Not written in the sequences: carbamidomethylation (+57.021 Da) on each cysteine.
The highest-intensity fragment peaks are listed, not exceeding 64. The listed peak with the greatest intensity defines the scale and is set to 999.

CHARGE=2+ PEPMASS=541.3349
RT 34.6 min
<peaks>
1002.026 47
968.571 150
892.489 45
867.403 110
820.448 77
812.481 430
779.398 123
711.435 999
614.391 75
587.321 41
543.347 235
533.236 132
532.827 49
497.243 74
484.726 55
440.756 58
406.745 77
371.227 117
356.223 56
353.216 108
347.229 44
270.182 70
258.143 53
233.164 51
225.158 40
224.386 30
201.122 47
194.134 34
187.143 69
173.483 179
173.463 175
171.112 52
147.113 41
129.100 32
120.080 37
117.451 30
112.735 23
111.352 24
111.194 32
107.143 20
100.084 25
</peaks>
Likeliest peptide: LGVTPAPVSLK (confident, 99%)
Mods: none
Chemical formula: C50H88N12O14
Theoretical neutral mass: 1080.6543 Da
Mass error: +0.9 ppm
Intensity explained: 63%
Bond coverage: 8 of 10
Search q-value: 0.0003
From protein: ribose-phosphate diphosphokinase (SJAG_04970, B6K890)
Position in protein: 23-33
Taxon: Schizosaccharomyces japonicus
Neutral mass: 1080.655 Da
Residues whose order the peaks leave open: P7-V8, S9-L10
Ion assignments: 711.435 is y7 | 812.481 is y8 | 543.347 is y5 | 968.571 is y10 | 371.227 is b4 | 353.216 is b4-18 | 406.745 is y8^2+ | 614.391 is y6 | 270.182 is b3 | 356.223 is y7^2+ | 258.143 is int GVT | 171.112 is b2 | 532.827 is parent-17^2+ | 201.122 is int VT | 347.229 is y3 | 147.113 is y1 | 129.100 is y1-18

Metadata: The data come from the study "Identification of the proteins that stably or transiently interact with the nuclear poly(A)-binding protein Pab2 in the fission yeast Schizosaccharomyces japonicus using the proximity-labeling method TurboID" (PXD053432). Organism(s): Schizosaccharomyces japonicus. The study asks which proteins stably or transiently associate with the nuclear poly(A)-binding protein Pab2 in fission yeast Schizosaccharomyces japonicus, as part of work on Pab2's role in centromeric heterochromatin. Biotinylated proteins from a strain expressing Pab2-TurboID were compared with those from the untagged parental strain. Enzyme: trypsin. Measured on Orbitrap Fusion (HCD).